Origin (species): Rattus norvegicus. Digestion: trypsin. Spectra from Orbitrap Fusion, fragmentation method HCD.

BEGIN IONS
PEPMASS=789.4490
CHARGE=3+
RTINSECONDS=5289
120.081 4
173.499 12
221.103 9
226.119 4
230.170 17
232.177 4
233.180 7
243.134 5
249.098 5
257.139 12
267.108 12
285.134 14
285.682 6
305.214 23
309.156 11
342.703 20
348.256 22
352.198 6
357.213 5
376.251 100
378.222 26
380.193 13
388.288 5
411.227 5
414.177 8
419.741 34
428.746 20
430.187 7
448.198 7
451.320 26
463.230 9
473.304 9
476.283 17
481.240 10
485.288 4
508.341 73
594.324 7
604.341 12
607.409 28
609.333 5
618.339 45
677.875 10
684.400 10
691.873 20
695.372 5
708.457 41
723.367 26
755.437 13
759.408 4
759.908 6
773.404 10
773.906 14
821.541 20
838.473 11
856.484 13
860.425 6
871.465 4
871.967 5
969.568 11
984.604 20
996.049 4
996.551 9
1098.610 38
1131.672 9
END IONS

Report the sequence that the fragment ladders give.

The uncharged mass of the precursor at m/z 789.4490 (3+) is 2365.325 Da.

y series, C-terminal end first, starting from the mass of water plus a proton (19.018):
y1 451.320: +432.302 = K(+304.21)
y2 508.341: +57.021 = G
y3 607.409: +99.068 = V
y4 708.457: +101.048 = T
y5 821.541: +113.084 = L/I
y6 984.604: +163.063 = Y
y7 1131.672: +147.068 = F
The whole peptide (MH+) lies 1234.66 above the last y ion, matching an open gap

b-ion series, N-terminus onward, starting at 1.007 (a proton):
b1 376.251: +375.244 = A with the terminal +304.21
b2 473.304: +97.053 = P
b4 684.400: +211.096 = a gap, perhaps N + P
b5 755.437: +71.037 = A
b6 856.484: +101.047 = T
b7 969.568: +113.084 = L/I
b8 1098.610: +129.042 = E

Between the cleavages of b 1098.610 and y 1131.672, by the precursor mass: 137.06 = H

Partial sequence: [+304.2071]-AP(211.096 Da)ATLEHFYLTVGK[+304.2071]. Leu and Ile weigh the same, so both are written L.

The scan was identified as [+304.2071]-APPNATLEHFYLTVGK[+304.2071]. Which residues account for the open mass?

211.096 Da is PN, whose residues add up to 211.096.
Its calculated mass is 2365.329 Da, and the precursor gives 2365.325.

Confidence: confident, 99%
Identified fragments:
120.08	immonium F
243.13	LE internal
249.10	EH-H2O internal
257.14	HF-CO internal
267.11	EH internal
285.13	HF internal
305.21	whole tag
309.16	PPN internal
348.26	a1
376.25	b1
380.19	LEH internal
414.18	EHF internal
448.20	HFY internal
451.32	y1
473.30	b2
481.24	TLEH internal
508.34	y2
594.32	PPNATL internal
607.41	y3
609.33	b9-H2O++
618.34	b9++
684.40	b4
691.87	b10++
708.46	y4
755.44	b5
773.40	b11++
773.91	b11++ isotope
821.54	y5
838.47	b6-H2O
856.48	b6
871.47	b13-H2O++
871.97	b13-H2O++ isotope
969.57	b7
984.60	y6
996.05	y15++
996.55	y15++ isotope
1098.61	b8
1131.67	y7